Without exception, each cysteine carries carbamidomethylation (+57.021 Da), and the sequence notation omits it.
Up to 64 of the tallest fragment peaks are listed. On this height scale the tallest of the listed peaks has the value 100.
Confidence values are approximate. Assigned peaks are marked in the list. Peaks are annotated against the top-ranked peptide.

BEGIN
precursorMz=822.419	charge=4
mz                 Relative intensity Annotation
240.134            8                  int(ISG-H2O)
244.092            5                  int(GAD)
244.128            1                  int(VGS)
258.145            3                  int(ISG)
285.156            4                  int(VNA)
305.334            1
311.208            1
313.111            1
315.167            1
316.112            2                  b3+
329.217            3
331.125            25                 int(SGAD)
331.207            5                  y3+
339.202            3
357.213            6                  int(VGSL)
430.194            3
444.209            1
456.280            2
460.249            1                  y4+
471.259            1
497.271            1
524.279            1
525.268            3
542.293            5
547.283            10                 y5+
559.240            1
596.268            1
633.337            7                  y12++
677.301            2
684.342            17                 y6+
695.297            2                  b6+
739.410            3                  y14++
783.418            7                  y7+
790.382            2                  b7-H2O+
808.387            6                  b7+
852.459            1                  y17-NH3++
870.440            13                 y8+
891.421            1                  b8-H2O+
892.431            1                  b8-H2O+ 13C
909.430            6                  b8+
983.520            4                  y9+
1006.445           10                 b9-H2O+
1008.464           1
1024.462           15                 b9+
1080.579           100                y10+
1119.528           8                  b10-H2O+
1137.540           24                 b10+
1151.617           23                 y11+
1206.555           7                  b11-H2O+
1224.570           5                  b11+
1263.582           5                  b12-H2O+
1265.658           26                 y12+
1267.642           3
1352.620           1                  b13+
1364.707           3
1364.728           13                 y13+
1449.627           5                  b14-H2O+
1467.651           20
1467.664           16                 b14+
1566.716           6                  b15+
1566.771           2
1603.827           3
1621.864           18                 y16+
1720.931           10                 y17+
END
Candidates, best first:
  EGEIEHLTDISGADVVGSLVNAPLSVHSEGVR [0.99]
Matched intensity: 87%

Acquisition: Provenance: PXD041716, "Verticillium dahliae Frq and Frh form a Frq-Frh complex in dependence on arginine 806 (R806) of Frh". The sample material stems from Verticillium dahliae JR2. Experimental condition: strain: JR2; material: mycelium; medium: simulated xylem medium; time: 2 days; extract: GFP pull-down eluate. For digestion, trypsin was used. Which instrument? Q Exactive HF. The peak lists were processed by MaxQuant, which moves fragments of known charge to their 1+ m/z.